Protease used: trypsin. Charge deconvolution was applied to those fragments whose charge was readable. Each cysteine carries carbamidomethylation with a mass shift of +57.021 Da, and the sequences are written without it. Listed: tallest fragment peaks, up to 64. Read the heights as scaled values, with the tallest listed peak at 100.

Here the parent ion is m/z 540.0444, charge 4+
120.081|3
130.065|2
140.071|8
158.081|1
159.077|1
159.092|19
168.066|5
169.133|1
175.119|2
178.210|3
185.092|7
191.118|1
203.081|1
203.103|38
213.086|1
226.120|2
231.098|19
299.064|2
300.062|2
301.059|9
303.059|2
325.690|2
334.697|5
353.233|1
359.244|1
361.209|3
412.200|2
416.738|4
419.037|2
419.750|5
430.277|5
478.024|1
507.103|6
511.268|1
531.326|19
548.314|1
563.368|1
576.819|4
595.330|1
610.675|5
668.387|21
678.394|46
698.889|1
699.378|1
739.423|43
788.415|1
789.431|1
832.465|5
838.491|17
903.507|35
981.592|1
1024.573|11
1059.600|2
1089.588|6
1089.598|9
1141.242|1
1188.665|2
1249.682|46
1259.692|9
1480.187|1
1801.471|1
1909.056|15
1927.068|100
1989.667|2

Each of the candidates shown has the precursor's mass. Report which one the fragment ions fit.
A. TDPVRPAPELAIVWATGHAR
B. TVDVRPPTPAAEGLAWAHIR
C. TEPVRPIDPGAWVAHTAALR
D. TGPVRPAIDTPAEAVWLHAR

It's C: TEPVRPIDPGAWVAHTAALR. b and y ions with a match: 2 for A, 1 for B, 16 for C and 2 for D.

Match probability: 0.99
Ion assignments: 175.12 y1 | 359.24 y3 | 430.28 y4 | 531.33 y5 | 668.39 y6 | 334.70 y6^2 | 739.42 y7 | 838.49 y8 | 419.75 y8^2 | 1024.57 y9 | 548.31 y10^2 | 576.82 y11^2 | 1249.68 y12 | 610.68 y17^3 | 1927.07 y18 | 231.10 b2 | 325.69 y6-18^2 | 361.21 y7-18^2 | 1909.06 y18-18 | 213.09 b2-18 | 203.10 a2 | 226.12 PGA internal | 353.23 PVR internal | 412.20 PGAW internal | 511.27 PGAWV internal | 563.37 PVRPI internal | 678.39 PVRPID internal | 159.09 Imm-W